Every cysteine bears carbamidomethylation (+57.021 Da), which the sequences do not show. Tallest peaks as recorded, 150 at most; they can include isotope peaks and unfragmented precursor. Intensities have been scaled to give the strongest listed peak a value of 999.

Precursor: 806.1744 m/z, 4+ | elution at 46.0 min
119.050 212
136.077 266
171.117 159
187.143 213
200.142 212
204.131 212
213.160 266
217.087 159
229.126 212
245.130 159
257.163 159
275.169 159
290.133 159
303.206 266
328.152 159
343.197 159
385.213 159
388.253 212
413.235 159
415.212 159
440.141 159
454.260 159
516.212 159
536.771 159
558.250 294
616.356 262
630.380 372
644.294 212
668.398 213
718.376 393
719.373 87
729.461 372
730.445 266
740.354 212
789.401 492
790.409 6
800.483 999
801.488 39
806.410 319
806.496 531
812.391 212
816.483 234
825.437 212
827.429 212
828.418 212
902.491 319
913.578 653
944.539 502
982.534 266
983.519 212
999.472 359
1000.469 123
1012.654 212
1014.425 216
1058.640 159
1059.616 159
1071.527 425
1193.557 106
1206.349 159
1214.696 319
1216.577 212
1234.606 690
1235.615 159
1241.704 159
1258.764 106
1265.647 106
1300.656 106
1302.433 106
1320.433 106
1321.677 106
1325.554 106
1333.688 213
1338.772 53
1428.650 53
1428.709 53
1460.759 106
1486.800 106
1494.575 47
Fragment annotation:
275.169: y2 +QK
388.253: y3 +L
630.380: y5 +EL
729.461: y6 +V
800.483: y7 +A
913.578: y8 +L
1012.654: y9 +V
1214.696: y11 +SD
1486.800: y14 +SNA
1071.527: b12
1234.606: b13 +Y
1333.688: b14 +V
812.391: b9-H2O
1216.577: b13-H2O
1428.709: b15-H2O
413.235: int LAVE
136.077: Y immonium
801.488: y7 isotope
1235.615: b13 isotope
ID: VAAELGSDSLGAYVISMASNASDVLAVELLQK, 90%
Modifications: none | Monoisotopic mass: 3220.6537 Da | Bond coverage: 12 of 31 | From protein: phosphoenolpyruvate carboxylase (CEY00_Acc28561, A0A2R6PH86) | Position in protein: 626-657 | Protein's organism: Actinidia chinensis | Precursor neutral mass: 3220.668 Da | Residues whose order the peaks leave open: V1-A12, I15-A18, S19-A21, S22-D23, E28-L29, Q31-K32

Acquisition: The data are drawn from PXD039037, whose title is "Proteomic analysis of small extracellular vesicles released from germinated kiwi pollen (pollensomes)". Species of origin: Actinidia chinensis. Conditions of this sample: material: extracellular vesicles from pollen; treatment: germinated pollen; medium: germination medium (10% sucrose, boric acid, calcium nitrate). Proteolytic enzyme: trypsin. The instrument in this experiment was TripleTOF 6600.